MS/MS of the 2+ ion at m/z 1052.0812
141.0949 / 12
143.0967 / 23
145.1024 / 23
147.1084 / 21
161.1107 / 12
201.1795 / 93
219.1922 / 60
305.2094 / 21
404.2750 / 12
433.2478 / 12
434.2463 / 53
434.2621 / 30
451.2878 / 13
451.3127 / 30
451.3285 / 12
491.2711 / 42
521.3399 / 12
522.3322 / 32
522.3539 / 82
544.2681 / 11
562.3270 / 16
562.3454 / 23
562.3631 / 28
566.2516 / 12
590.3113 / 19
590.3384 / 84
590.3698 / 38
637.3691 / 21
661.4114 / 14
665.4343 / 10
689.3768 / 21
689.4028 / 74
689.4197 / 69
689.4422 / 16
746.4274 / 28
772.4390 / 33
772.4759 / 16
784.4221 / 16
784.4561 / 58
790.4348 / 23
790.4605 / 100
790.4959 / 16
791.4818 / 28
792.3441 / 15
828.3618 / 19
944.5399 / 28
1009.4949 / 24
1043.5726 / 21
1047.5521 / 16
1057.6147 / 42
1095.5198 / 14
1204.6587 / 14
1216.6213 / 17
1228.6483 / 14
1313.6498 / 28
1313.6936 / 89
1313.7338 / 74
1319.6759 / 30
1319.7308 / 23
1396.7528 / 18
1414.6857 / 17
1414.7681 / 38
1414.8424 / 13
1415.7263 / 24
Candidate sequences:
#1 [iTRAQ8plex]-EGVVTPGIFDFDAK[iTRAQ8plex], high
Mods: an iTRAQ 8-plex tag on the N-terminus and an iTRAQ 8-plex tag on K14
Organism: Thermococcus eurythermalis
Precursor neutral mass: 2102.148 Da
Fragment ions:
434.2621,b1
451.3127,y1
491.2711,b2
522.3539,y2
562.3454,a3
590.3384,b3
689.4197,b4
772.4390,b5-H2O
784.4561,y4
790.4605,b5
944.5399,b7
1043.5726,prec-NH3++
1057.6147,b8
1313.6936,y9
1319.7308,b10
1396.7528,y10-H2O
1414.7681,y10

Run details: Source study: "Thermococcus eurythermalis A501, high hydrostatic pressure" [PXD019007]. Sample species: Thermococcus eurythermalis. Recorded for this sample: strain: A501; material: cells; medium: Thermococcales rich medium; genome: CP008887-CP008888. Proteins were cut into peptides with trypsin. What were the spectra measured on? TripleTOF 5600.